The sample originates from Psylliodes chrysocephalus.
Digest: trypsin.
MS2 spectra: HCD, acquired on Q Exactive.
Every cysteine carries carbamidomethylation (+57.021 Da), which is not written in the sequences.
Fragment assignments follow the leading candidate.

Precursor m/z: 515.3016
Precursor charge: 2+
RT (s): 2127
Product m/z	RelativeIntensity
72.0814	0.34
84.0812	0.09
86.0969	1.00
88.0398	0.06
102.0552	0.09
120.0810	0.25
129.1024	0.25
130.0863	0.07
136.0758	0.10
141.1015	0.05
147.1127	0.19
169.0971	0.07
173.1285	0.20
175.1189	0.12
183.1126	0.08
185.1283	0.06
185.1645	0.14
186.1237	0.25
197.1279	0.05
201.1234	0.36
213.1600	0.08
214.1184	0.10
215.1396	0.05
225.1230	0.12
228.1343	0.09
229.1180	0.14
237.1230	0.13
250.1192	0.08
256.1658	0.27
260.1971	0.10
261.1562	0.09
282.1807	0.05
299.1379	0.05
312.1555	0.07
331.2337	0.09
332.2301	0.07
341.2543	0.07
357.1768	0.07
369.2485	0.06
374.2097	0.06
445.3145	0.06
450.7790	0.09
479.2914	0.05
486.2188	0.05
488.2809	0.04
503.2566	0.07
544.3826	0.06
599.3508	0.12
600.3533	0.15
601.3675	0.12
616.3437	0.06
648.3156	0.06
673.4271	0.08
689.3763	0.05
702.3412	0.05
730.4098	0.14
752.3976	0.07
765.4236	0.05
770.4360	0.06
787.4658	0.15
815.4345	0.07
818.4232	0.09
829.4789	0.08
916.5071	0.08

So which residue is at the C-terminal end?
K = lysine.

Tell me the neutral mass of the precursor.
Subtract 1.00728 from the m/z and multiply the result by 2: 1028.589 Da.

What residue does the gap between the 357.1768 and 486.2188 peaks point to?
Peak-to-peak difference 129.0420; matches glutamate (E), residue mass 129.0426.

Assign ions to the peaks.
147.1127 is y1 +K | 332.2301 is y3 +GK | 445.3145 is y4 +L | 544.3826 is y5 +V | 673.4271 is y6 +E | 787.4658 is y7 +N | 450.7790 is y8^2 +L | 357.1768 is b3 +(+42.01)-SLN | 486.2188 is b4 +E | 129.1024 is y1-H2O | 130.0863 is y1-NH3 | 770.4360 is y7-NH3 | 225.1230 is b2-H2O | 102.0552 is a1 | 215.1396 is a2 | 72.0814 is imm(V) | 84.0812 is imm(K-NH3) | 86.0969 is imm(L/I)

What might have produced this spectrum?
(+42.01)-SLNEVLGKK
ID confidence: 0.99
Competing matches: none found